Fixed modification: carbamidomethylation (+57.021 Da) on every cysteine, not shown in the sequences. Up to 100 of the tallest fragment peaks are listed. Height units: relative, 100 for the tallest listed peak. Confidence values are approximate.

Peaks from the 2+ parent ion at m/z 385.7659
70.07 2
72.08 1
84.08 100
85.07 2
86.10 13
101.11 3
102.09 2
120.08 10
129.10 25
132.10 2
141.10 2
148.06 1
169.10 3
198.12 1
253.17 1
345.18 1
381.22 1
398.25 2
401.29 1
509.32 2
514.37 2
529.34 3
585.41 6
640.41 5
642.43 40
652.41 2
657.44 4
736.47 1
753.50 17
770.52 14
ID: KGAIRLL, 99%
Modifications: none
Formula: C35H67N11O8
Bond coverage: 5 of 6
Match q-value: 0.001
From protein: Ran-specific GTPase-activating protein (RANBP1, P43487)
Species: Homo sapiens
Observed mass: 769.517 Da
Peptide ends: one end was not made by the enzyme
Order taken from the database: R5-L6
Identified fragments: {"K-NH3 immonium": 84.08, "L/I immonium": 86.10, "a(1)+": 101.11, "y(1)+": 132.10, "b(2)-NH3+": 169.10, "internal-GAIR": 398.25, "y(3)+": 401.29, "b(5)-NH3+": 509.32, "y(4)+": 514.37, "y(5)+": 585.41, "y(6)+": 642.43, "precursor+": 770.52}

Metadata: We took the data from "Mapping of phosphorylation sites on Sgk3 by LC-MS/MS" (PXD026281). Species sampled: Homo sapiens. The sample: strain: HEK 293T cells (expression host); material: purified recombinant Sgk3 protein; extract: GluC digest. Protease used: Glu-C. Mass spectrometer used: Q Exactive. Note that fragments of known charge are reported as if singly charged.